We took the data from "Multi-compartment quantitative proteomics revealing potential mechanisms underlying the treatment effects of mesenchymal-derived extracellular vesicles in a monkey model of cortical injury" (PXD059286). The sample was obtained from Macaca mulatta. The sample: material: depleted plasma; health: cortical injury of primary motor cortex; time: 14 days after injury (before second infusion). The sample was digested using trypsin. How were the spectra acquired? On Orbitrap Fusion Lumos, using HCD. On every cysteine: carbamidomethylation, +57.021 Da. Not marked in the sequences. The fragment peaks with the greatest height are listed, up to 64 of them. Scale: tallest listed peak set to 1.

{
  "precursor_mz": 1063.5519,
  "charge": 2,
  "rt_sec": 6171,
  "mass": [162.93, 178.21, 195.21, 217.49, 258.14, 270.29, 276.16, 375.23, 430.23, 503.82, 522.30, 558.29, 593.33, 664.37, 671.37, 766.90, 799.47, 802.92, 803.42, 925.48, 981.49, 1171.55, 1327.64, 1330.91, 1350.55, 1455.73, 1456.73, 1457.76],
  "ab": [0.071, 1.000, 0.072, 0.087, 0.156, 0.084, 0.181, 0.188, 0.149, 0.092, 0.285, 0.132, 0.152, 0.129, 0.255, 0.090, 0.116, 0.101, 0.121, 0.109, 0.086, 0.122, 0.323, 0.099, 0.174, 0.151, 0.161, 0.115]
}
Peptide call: ATKEQLKGVMDNFAAFVEK 99%
Precursor error: +0.7 ppm
Backbone bonds with an ion: 11 of 18
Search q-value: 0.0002
Residues whose order the peaks leave open: A1-E4, G8-V9, M10-D11, N12-F13, E18-K19
Fragment annotation: 258.14 -> y2-H2O, 276.16 -> y2, 375.23 -> y3, 430.23 -> b4, 522.30 -> y4, 558.29 -> b5, 593.33 -> y5, 664.37 -> y6, 671.37 -> b6, 799.47 -> b7, 802.92 -> b15^2+, 803.42 -> b15^2+ M+1, 925.48 -> y8, 981.49 -> b18-H2O^2+, 1171.55 -> y10, 1327.64 -> y12, 1455.73 -> y13, 1456.73 -> y13 M+1